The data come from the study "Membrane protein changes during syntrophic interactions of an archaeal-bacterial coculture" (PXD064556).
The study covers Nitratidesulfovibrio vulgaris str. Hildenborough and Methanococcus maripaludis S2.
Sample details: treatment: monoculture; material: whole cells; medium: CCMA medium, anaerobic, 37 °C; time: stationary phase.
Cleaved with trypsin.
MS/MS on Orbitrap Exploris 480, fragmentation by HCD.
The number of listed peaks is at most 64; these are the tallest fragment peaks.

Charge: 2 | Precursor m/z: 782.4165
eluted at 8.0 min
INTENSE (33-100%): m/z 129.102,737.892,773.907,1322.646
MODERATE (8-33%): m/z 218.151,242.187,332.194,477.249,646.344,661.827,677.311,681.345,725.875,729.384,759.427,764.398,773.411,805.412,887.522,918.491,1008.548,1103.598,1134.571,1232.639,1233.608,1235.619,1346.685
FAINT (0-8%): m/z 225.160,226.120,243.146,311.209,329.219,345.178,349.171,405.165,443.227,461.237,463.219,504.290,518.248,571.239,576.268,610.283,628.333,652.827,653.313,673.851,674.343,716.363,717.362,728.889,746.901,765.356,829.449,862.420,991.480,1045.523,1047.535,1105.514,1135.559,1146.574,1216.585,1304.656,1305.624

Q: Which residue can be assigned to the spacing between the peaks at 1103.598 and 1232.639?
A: The residue mass of glutamate (E) is 129.043, which matches the gap of 129.041.

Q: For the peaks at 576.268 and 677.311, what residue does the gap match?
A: Gap of 101.043 observed, consistent with residue mass 101.048 for threonine (T).

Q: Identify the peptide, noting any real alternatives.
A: LKSTSELKTDENKA (confident)

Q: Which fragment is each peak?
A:
- y12, 1322.646
- b13^2, 737.892
- p-NH3^2, 773.907
- y12^2, 661.827
- b2, 242.187
- p-H2O^2, 773.411
- y13^2, 725.875
- y10, 1134.571
- y7, 805.412
- y6, 677.311
- y11, 1235.619
- y2, 218.151
- y8, 918.491
- b10, 1103.598
- b12, 1346.685
- b7, 759.427
- y3, 332.194
- b6, 646.344
- b11, 1232.639
- b13-NH3^2, 729.384
- b8, 887.522
- y12-NH3, 1305.624
- b3, 329.219
- y13-NH3^2, 717.362
- y4, 461.237
- y9, 1047.535
- b13-H2O^2, 728.889
- y12-NH3^2, 653.313
- y5, 576.268
- internal KTD, 345.178
- y12-H2O^2, 652.827
- internal STSE, 405.165
- internal NK, 243.146
- b6-H2O, 628.333
- b3-H2O, 311.209
- y4-H2O, 443.227
- b12^2, 673.851
- b2-NH3, 225.160